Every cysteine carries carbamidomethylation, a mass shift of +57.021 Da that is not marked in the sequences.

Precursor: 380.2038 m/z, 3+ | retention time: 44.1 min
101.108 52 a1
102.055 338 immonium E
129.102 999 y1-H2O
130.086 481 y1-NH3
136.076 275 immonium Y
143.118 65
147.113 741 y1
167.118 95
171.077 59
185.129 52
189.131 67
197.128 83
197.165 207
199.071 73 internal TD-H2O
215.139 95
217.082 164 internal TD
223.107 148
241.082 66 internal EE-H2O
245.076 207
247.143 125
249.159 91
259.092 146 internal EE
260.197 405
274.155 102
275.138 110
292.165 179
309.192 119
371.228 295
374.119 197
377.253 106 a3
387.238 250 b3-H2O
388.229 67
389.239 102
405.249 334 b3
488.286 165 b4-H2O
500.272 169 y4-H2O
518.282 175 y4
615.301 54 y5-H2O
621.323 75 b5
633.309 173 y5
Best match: KLYTDLEEK [favoured]; else KYLTDLEEK [outside chance]
These differ by one swap of neighbours.
Precursor neutral mass: 1137.590 Da

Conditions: The study covers Homo sapiens and Mus musculus. Proteins were cut into peptides with trypsin. Fragmentation was carried out by HCD.